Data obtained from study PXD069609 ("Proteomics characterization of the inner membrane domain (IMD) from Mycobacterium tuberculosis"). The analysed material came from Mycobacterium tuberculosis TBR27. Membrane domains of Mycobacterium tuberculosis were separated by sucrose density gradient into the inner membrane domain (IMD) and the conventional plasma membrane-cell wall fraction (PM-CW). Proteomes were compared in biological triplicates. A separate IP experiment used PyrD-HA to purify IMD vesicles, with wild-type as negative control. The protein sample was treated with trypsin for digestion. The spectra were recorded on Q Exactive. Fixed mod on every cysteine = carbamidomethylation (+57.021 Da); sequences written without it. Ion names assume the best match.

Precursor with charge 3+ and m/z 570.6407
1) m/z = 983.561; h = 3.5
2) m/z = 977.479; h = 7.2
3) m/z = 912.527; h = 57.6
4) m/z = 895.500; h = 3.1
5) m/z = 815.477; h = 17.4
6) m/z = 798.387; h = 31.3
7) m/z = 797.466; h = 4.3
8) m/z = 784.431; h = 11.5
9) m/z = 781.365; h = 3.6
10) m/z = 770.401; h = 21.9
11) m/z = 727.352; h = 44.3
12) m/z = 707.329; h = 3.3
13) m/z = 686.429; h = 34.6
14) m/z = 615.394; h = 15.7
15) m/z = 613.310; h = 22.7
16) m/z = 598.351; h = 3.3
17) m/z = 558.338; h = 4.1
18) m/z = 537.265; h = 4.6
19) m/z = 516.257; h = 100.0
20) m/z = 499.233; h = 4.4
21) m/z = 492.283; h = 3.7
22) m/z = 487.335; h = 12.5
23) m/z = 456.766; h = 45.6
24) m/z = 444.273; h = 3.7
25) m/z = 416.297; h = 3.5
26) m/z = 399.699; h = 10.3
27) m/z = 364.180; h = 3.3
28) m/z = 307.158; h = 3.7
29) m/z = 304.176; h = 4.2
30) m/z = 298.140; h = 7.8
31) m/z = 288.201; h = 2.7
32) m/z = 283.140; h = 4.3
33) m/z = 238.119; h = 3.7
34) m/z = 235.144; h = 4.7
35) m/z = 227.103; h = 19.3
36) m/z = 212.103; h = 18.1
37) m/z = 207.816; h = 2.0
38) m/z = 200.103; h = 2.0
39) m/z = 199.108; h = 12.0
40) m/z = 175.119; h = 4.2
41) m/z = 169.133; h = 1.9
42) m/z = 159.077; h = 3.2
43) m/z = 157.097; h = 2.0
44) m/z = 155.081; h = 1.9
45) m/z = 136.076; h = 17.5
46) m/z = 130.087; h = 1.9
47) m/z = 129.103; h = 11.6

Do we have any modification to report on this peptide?
No.

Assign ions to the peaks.
416.297 y3 +IRK; 487.335 y4 +A; 615.394 y5 +Q; 686.429 y6 +A; 815.477 y7 +E; 912.527 y8 +P; 456.766 y8++; 983.561 y9 +A; 492.283 y9++; 304.176 b2 +RF; 516.257 b4 +PD; 613.310 b5 +P; 307.158 b5++; 727.352 b6 +N; 364.180 b6++; 798.387 b7 +A; 399.699 b7++; 129.103 y1-H2O; 130.087 y1-NH3; 797.466 y7-H2O; 895.500 y8-NH3; 499.233 b4-NH3; 781.365 b7-NH3; 770.401 a7; 199.108 int PE-CO; 200.103 int AQ; 212.103 int PN; 227.103 int PE; 283.140 int PNA; 298.140 int APE

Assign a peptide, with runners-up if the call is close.
RFPDPNAPEAQAIRK - 99%

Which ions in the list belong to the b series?
b2, b4, b5, b6 and b7.

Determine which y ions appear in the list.
y3, y4, y5, y6, y7, y8 and y9.

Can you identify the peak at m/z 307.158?
You are looking at b5++ at m/z 307.158, which corresponds to the first 5 residues (RFPDP), charge 2+.